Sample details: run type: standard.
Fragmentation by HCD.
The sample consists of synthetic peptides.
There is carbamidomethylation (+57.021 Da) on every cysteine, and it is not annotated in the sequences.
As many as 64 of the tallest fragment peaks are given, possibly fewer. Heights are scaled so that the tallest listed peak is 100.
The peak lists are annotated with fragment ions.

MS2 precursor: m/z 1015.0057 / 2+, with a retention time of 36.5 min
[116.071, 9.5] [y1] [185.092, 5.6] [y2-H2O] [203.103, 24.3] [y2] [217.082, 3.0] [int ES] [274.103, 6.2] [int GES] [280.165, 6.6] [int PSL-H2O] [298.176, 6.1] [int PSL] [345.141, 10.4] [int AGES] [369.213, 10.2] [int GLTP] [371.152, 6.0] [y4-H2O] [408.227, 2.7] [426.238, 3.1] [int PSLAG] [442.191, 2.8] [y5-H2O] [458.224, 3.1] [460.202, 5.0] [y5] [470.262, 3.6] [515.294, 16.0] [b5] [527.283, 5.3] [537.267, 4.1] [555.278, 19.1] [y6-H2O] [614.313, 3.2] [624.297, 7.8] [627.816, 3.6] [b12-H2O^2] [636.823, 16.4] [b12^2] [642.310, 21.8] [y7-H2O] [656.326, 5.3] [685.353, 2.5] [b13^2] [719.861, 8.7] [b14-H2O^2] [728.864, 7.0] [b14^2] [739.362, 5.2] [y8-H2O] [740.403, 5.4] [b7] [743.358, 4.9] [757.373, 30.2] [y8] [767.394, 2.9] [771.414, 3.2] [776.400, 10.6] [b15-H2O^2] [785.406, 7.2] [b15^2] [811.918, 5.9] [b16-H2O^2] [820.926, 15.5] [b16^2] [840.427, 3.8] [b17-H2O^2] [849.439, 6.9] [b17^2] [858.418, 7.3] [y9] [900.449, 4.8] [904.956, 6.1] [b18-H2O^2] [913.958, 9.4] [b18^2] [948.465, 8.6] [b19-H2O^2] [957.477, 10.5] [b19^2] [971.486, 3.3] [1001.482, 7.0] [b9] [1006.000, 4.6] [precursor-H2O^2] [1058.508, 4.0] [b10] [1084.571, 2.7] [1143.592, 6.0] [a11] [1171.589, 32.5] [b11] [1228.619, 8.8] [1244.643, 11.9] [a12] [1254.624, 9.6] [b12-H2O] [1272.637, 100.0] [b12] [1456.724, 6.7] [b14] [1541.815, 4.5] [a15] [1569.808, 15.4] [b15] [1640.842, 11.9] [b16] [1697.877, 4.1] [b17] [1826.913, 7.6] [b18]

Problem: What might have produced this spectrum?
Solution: STLGRPQCTGLTPSLAGESP [99%]

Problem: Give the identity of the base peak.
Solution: Peak at m/z 1272.637, assigned b12: the first 12 residues (STLGRPQCTGLT), charge 1+.

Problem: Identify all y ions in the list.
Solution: y1, y2, y5, y8 and y9.

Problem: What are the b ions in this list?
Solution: b5, b7, b9, b10, b11, b12, b13, b14, b15, b16, b17, b18 and b19.